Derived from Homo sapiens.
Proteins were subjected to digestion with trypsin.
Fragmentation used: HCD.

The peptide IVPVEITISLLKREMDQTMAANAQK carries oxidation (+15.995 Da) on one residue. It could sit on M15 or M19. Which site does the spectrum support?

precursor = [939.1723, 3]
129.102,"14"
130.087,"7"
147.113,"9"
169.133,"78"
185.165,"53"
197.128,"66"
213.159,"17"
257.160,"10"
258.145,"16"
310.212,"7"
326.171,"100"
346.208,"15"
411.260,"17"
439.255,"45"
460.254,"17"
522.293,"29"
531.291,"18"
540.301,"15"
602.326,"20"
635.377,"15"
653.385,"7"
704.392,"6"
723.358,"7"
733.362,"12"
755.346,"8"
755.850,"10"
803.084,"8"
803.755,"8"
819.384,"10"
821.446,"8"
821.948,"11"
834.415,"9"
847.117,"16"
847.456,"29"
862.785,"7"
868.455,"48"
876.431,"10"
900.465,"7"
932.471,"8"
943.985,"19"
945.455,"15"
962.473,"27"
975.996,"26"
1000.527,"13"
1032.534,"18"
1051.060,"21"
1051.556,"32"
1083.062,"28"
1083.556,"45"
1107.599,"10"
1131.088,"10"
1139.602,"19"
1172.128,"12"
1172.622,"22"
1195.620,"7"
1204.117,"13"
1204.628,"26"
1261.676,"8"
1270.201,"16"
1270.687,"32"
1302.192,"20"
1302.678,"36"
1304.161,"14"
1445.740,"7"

M15 is the modified position, so the peptide reads IVPVEITISLLKREM(+15.99)DQTMAANAQK. The ions y7 at 733.362, y8 at 834.415 and y9 at 962.473 fit M15 and not M19.

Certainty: very high
Annotation:
129.102	y1-H2O
130.087	y1-NH3
147.113	y1
185.165	a2
213.159	b2
257.160	y2-H2O
258.145	y2-NH3
310.212	b3
326.171	int. PVE
346.208	y3
439.255	int. PVEI
460.254	y4
531.291	y5
540.301	int. PVEIT
602.326	y6
653.385	int. PVEITI
733.362	y7
755.346	y13(2+)
755.850	y13(2+) M+1
819.384	y14(2+)
834.415	y8
868.455	y23(3+)
932.471	y16(2+)
945.455	y9-NH3
962.473	y9
975.996	y17(2+)
1000.527	y18-CH4SO(2+)
1032.534	y18(2+)
1051.060	y19-CH4SO(2+)
1051.556	y19-CH4SO(2+) M+1
1083.062	y19(2+)
1083.556	y19(2+) M+1
1107.599	b19(2+)
1131.088	y20-NH3(2+)
1139.602	y20(2+)
1172.128	y21-CH4SO(2+)
1172.622	y21-CH4SO(2+) M+1
1195.620	y21-NH3(2+)
1204.117	y21(2+)
1204.628	y21(2+) M+1
1302.192	y23(2+)